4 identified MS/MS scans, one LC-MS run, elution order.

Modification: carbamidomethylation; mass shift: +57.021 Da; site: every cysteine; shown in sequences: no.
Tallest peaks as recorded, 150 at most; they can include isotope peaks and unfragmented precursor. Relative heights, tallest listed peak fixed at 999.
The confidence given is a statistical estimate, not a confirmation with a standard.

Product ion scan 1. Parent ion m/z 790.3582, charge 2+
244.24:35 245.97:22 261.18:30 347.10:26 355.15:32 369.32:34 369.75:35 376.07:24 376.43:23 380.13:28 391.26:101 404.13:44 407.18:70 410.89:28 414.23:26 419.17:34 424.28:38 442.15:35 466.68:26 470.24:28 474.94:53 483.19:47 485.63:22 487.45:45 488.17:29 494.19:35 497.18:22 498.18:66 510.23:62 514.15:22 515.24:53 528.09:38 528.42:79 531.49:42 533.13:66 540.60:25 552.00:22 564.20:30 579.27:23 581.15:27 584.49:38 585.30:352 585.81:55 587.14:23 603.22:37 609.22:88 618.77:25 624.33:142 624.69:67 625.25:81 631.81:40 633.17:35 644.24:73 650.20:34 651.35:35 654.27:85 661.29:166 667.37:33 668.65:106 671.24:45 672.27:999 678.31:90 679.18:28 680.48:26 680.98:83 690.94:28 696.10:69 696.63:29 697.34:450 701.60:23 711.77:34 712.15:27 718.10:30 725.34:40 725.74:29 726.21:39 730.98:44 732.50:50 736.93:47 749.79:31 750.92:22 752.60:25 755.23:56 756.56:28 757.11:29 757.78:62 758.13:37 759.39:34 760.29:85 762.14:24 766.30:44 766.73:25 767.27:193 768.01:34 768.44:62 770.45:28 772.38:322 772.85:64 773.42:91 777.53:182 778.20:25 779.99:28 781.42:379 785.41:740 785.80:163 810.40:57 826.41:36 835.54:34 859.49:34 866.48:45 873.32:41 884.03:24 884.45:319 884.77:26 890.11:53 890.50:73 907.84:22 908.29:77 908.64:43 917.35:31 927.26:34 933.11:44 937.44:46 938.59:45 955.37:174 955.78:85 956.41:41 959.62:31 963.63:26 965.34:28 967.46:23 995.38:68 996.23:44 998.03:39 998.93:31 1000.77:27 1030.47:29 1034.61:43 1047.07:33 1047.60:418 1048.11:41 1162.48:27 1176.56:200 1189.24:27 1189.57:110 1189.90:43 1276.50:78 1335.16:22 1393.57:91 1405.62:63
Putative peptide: SVGCEYVLSGHSER
Confidence: 99%
Annotation:
244.24 → b3
391.26 → y3
404.13 → b4
510.23 → y4-H2O
515.24 → b5-H2O
533.13 → b5
585.30 → y5
654.27 → y6-H2O
668.65 → y11(2+)
672.27 → y6
678.31 → b6-H2O
679.18 → b6-H2O+i
697.34 → y12(2+)
767.27 → a7 or y7-H2O
781.42 → prec-H2O(2+)
785.41 → y7
866.48 → y8-H2O
884.45 → y8
890.50 → b8-H2O
995.38 → b9
996.23 → b9+i
1030.47 → y9-NH3
1047.60 → y9
1176.56 → y10
1189.57 → b11
1276.50 → b12
1393.57 → y12
1405.62 → b13

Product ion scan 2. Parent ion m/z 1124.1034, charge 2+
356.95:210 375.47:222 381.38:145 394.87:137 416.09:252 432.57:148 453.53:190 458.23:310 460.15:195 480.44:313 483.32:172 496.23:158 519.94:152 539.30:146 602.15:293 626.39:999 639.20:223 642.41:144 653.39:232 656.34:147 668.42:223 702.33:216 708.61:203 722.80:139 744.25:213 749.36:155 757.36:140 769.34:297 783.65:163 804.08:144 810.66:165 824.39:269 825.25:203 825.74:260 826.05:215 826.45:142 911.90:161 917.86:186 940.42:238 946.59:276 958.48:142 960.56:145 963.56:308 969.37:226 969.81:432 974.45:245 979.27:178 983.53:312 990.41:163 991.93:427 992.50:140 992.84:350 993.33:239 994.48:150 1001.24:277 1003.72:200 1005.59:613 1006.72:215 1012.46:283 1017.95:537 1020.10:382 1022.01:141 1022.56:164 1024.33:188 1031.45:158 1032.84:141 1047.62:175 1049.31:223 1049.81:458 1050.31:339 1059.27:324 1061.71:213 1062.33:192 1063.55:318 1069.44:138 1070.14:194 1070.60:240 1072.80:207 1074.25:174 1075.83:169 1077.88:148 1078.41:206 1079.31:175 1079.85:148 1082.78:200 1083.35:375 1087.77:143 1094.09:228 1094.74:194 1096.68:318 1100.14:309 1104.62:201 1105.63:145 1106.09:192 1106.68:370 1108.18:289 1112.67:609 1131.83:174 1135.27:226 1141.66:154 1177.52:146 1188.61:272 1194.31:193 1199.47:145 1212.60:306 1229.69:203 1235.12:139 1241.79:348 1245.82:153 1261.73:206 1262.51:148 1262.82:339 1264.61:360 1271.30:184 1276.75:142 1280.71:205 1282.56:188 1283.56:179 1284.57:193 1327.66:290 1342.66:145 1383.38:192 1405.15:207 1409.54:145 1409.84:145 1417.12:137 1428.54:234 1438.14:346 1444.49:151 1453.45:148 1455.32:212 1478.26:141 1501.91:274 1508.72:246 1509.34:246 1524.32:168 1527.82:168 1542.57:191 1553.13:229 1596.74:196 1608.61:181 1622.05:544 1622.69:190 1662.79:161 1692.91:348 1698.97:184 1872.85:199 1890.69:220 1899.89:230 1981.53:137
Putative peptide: LVEPTVTDKEPDIAIPDGLPK
Confidence: 90%
Annotation:
519.94 → y10(2+)
626.39 → y6
810.66 → y8
983.53 → b9
1017.95 → y19(2+)
1112.67 → b10
1264.61 → y12
1508.72 → b14
1622.05 → b15

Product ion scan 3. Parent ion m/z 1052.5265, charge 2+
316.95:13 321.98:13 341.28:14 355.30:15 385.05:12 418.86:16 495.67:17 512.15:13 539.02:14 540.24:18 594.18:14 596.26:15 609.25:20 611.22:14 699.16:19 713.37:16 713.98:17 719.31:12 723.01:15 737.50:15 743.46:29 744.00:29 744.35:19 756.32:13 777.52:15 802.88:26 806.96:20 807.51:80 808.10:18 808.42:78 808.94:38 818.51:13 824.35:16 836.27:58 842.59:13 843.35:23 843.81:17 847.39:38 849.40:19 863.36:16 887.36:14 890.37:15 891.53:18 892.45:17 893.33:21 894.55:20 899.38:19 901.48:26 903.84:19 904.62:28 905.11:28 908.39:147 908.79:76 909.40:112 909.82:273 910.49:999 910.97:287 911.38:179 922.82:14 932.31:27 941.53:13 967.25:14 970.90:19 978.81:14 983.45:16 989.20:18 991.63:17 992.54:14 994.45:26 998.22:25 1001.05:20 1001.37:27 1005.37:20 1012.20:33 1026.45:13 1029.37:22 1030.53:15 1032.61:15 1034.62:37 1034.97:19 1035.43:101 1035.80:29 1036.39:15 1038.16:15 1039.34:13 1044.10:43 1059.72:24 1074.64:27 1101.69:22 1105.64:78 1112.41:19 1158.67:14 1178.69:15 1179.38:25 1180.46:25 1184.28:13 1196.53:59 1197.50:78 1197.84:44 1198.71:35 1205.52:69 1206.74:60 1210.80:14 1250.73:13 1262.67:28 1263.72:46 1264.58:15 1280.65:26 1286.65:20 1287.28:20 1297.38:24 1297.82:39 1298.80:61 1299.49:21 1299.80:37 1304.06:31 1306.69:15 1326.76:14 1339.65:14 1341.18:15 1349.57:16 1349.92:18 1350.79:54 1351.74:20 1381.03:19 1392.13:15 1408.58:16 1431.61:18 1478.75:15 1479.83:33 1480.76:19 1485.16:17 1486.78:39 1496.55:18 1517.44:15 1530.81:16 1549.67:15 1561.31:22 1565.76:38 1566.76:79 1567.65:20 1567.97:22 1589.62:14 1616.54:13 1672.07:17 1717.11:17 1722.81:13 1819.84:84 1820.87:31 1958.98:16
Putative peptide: WVPGVSESGPTVTPTGYEIK
Confidence: 90%
Annotation:
609.25 → y5
807.51 → y7
908.39 → y8
909.82 → y18(2+)
1196.53 → b12
1205.52 → y11
1262.67 → y12
1297.82 → b13
1565.76 → y15

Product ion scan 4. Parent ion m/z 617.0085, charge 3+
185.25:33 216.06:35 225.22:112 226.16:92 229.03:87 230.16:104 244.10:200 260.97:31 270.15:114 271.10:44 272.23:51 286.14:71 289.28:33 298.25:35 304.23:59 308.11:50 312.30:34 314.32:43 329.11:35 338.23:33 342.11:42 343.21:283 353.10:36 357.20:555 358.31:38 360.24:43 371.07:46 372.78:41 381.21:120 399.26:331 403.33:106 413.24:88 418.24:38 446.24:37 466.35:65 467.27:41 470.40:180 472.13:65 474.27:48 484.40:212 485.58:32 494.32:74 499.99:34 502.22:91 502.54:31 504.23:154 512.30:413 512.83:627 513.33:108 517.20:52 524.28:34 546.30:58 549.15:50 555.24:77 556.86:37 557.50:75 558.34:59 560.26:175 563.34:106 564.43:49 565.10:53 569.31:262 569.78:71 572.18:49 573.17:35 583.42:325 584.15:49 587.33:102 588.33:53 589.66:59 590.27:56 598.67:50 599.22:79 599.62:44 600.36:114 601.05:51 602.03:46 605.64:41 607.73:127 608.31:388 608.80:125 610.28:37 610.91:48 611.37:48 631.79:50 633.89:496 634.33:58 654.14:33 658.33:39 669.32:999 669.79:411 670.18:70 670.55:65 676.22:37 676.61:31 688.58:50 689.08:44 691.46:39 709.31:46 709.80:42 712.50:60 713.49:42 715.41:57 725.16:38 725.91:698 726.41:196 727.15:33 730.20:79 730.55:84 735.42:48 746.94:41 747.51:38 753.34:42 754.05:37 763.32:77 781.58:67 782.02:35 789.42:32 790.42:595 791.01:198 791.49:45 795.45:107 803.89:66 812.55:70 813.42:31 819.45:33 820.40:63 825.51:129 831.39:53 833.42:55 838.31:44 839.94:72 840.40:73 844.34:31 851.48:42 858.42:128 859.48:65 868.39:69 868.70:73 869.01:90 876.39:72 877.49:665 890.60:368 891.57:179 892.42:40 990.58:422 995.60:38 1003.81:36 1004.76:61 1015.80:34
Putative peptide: LGVEIAELPALRDEAPR
Confidence: 99%
Annotation:
270.15 → b3
272.23 → y2
343.21 → y3
381.21 → b4-H2O
399.26 → b4
413.24 → b8(2+)
484.40 → y13(3+) or a5
512.30 → b5
512.83 → y9(2+)
569.31 → y10(2+) or y5-H2O
583.42 → b6
587.33 → y5
633.89 → y11(2+)
669.32 → y12(2+)
712.50 → b7
725.91 → y13(2+)
790.42 → y14(2+)
825.51 → b8

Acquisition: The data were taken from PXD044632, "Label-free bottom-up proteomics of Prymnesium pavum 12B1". Taxon: Prymnesium parvum. Bottom-up label-free proteomics of the haptophyte alga Prymnesium parvum strain 12B1, aimed at finding tryptic peptides that confirm expression of the putative giant PKZILLA polyketide synthase proteins. One cell pellet was digested and injected three times as technical replicates. The sample: strain: 12B1; material: lyophilized cell pellet; extract: tryptic peptides (urea/SDS lysate). Protein digestion was performed with trypsin. For these measurements the instrument was Orbitrap Fusion and fragmentation was done by CID. Fragment tolerance: 0.5 m/z.